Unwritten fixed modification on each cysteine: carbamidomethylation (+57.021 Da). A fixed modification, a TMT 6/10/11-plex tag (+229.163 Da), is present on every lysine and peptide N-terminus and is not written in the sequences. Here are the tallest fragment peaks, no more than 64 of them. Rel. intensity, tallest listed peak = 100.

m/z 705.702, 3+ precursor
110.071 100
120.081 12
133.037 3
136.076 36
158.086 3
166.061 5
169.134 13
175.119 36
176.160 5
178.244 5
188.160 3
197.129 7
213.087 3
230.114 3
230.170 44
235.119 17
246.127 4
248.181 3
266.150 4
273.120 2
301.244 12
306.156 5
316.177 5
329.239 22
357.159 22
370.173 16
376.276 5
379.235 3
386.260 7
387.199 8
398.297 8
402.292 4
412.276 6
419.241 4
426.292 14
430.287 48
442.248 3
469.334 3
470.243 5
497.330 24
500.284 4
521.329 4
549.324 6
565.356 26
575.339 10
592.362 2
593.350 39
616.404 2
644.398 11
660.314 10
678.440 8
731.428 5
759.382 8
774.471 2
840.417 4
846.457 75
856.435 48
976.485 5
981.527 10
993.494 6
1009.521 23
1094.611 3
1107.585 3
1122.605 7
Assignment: PVAFSDYIHPVCLPDR, probability 0.99
Elemental formula: C94[13C]4H148N23[15N]O26S
Matched intensity: 68%
Cleavages seen: 13 of 15
Protein: Prothrombin (F2, P00734)
Location: 471-486
Organism: Homo sapiens
Neutral mass: 2114.084 Da
Residues the ladder does not order: P1-V2, P14-D15
Annotated peaks:
| m/z | ion |
|---|---|
| 110.07 | Imm-H |
| 120.08 | Imm-F |
| 136.08 | Imm-Y |
| 169.13 | internal PV-28 |
| 175.12 | y1 |
| 197.13 | internal PV |
| 213.09 | internal PD |
| 230.17 | cleaved tag |
| 235.12 | internal HP |
| 273.12 | y2-17 |
| 357.16 | internal PVC |
| 370.17 | y3-17 |
| 387.20 | y3 |
| 398.30 | a2 |
| 426.29 | b2 |
| 469.33 | a3 |
| 470.24 | internal PVCL |
| 497.33 | b3 |
| 500.28 | y4 |
| 616.40 | a4 |
| 644.40 | b4 |
| 660.31 | y5 |
| 731.43 | b5 |
| 759.38 | y6 |
| 846.46 | b6 |
| 856.44 | y7 |
| 981.53 | a7 |
| 993.49 | y8 |
| 1009.52 | b7 |
| 1094.61 | a8 |
| 1122.61 | b8 |

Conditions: Species of origin: Homo sapiens. Experimental condition: material: secretome (cell culture supernatant). The enzyme used for digestion was trypsin. Instrument for these spectra: Q Exactive.